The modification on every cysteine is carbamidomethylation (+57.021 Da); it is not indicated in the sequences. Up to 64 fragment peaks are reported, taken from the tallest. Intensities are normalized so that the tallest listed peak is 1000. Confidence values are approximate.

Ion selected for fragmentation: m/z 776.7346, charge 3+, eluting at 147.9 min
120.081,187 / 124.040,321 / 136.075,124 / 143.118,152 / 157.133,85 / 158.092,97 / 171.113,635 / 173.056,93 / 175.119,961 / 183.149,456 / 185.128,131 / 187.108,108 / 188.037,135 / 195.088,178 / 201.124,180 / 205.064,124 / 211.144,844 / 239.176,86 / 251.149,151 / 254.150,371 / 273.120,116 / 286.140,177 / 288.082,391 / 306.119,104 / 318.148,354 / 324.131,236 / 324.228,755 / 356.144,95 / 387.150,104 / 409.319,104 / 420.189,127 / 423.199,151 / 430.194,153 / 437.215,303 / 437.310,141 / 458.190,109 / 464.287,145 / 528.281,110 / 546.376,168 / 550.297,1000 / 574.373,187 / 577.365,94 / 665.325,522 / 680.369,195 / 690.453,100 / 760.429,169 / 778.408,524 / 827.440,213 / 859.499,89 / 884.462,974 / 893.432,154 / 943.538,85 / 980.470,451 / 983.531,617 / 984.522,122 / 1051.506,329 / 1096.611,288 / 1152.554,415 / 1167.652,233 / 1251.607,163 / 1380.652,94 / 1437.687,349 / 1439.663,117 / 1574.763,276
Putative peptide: IGM(ox)PLLIHGEVTASDIDIFDR
Conf.: near certain
Modifications: oxidation on M3
Chemical formula: C103H166N26O33S
Calculated mass: 2327.1831 Da
Explained intensity: 66%
Bonds covered: 14 of 20
From protein: Dihydroorotase (pyrC, B4EYX5)
Position in protein: 134-154
Residues whose order the peaks leave open: I1-G2, P4-L5, L6-H8, E10-V11, F19-D20
Annotated peaks:
120.081,187 = Imm-F / 124.040,321 = n/a / 136.075,124 = n/a / 143.118,152 = a2 / 157.133,85 = n/a / 158.092,97 = y1-NH3 / 171.113,635 = b2 / 173.056,93 = n/a / 175.119,961 = y1 / 183.149,456 = int. PL-CO / 185.128,131 = n/a / 187.108,108 = n/a / 188.037,135 = n/a / 195.088,178 = int. HG / 201.124,180 = int. VT / 205.064,124 = int. GM(ox) / 211.144,844 = int. PL / 239.176,86 = n/a / 251.149,151 = int. IH / 254.150,371 = b3-CH4SO / 273.120,116 = y2-NH3 / 286.140,177 = int. GEV / 288.082,391 = n/a / 306.119,104 = int. HGE-H2O / 318.148,354 = b3 / 324.131,236 = int. HGE / 324.228,755 = int. PLL / 356.144,95 = n/a / 387.150,104 = n/a / 409.319,104 = n/a / 420.189,127 = y3-NH3 / 423.199,151 = int. HGEV / 430.194,153 = n/a / 437.215,303 = y3 / 437.310,141 = int. PLLI / 458.190,109 = n/a / 464.287,145 = b5-CH4SO / 528.281,110 = b5 / 546.376,168 = n/a / 550.297,1000 = y4 / 574.373,187 = int. PLLIH / 577.365,94 = n/a / 665.325,522 = y5 / 680.369,195 = n/a / 690.453,100 = b7-CH4SO / 760.429,169 = n/a / 778.408,524 = y6 / 827.440,213 = n/a / 859.499,89 = n/a / 884.462,974 = n/a / 893.432,154 = y7 / 943.538,85 = n/a / 980.470,451 = y8 / 983.531,617 = n/a / 984.522,122 = n/a / 1051.506,329 = y9 / 1096.611,288 = n/a / 1152.554,415 = y10 / 1167.652,233 = n/a / 1251.607,163 = n/a / 1380.652,94 = y12 / 1437.687,349 = y13 / 1439.663,117 = n/a / 1574.763,276 = n/a
Looks chimeric with: GDDVALVGFGTFTVR (2+), giving b2 173.056, b3 288.082, b4 387.150, b5 458.190, y6 680.369, y7 827.440, y8 884.462, y9 983.531, y10 1096.611, y11 1167.652

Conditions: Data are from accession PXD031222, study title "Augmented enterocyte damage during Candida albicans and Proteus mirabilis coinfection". Species listed for the study: Candida albicans and Proteus mirabilis HI4320. Recorded for this sample: strain: HI4320; medium: KBM cell culture medium; treatment: none (unconditioned medium); time: 5 h. Digestion enzyme: trypsin. The spectra were recorded on Q Exactive HF.